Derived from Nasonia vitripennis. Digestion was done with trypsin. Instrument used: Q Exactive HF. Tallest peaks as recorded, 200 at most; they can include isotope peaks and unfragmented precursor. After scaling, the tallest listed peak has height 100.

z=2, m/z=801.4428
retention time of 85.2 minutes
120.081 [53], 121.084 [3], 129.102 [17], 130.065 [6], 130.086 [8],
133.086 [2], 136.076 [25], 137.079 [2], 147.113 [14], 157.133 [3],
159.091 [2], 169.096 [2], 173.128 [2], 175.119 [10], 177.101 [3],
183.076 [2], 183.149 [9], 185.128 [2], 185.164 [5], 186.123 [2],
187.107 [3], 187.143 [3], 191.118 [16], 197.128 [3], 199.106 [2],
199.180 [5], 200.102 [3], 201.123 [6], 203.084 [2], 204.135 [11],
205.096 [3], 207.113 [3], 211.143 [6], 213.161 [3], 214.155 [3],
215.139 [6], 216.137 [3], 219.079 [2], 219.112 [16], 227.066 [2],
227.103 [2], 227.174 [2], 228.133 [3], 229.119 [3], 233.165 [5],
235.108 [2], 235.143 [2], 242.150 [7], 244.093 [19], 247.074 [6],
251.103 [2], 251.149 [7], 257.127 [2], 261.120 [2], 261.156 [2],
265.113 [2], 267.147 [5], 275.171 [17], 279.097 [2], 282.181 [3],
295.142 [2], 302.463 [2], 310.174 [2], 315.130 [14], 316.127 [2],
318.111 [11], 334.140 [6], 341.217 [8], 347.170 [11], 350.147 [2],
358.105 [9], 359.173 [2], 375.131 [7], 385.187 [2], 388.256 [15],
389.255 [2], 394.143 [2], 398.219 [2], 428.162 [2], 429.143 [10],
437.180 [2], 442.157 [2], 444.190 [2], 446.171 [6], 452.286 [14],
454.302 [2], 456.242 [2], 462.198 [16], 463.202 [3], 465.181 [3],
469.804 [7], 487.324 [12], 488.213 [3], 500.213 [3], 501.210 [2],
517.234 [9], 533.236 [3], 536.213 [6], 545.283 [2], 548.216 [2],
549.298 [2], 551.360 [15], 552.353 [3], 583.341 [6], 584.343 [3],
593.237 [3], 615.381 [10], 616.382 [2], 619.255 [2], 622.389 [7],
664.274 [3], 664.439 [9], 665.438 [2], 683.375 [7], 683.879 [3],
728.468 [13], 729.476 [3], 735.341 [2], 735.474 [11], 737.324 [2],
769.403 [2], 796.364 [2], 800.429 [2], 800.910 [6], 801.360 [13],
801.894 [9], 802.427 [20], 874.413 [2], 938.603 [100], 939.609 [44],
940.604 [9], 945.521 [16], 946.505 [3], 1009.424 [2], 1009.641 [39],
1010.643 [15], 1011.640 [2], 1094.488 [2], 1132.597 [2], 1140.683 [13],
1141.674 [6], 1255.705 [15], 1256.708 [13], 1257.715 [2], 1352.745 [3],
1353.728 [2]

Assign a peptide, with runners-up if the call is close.
FAQDMAPILQVIAGK
Certainty: confident, 99%
Competing matches: -

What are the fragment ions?
147.113: y1 +K
204.135: y2 +G
275.171: y3 +A
388.256: y4 +I
487.324: y5 +V
615.381: y6 +Q
728.468: y7 +L
938.603: y9 +PI
469.804: y9²⁺
1009.641: y10 +A
1140.683: y11 +M
1255.705: y12 +D
219.112: b2 +FA
347.170: b3 +Q
462.198: b4 +D
593.237: b5 +M
664.274: b6 +A
874.413: b8 +PI
129.102: y1-H2O
130.086: y1-NH3
186.123: y2-H2O
187.107: y2-NH3
683.375: y13-H2O²⁺
444.190: b4-H2O
191.118: a2
157.133: int. IA-CO
169.096: int. AP
183.149: int. PI-CO
185.128: int. IA
185.164: int. VI-CO
199.180: int. IL-CO
200.102: int. AQ
203.084: int. MA
211.143: int. PI
213.161: int. VI
214.155: int. LQ-CO
219.079: int. DM-CO
227.174: int. IL
228.133: int. QV
242.150: int. LQ
244.093: int. QD
247.074: int. DM
282.181: int. API
315.130: int. AQD
318.111: int. DMA
341.217: int. LQV
375.131: int. QDM
446.171: int. AQDM
452.286: int. PILQ
454.302: int. ILQV
664.439: int. PILQVI
120.081: immonium F
121.084: immonium F 13C
389.255: y4 13C
463.202: b4 13C
616.382: y6 13C
665.438: int. PILQVI 13C
683.879: y13-H2O²⁺ 13C
729.476: y7 13C
939.609: y9 13C
1010.643: y10 13C
1011.640: y10 13C2
1256.708: y12 13C
1257.715: y12 13C2

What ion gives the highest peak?
Peak m/z 938.603 -> y9: the last 9 residues (PILQVIAGK), charge 1+.

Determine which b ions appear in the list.
b2, b3, b4, b5, b6 and b8.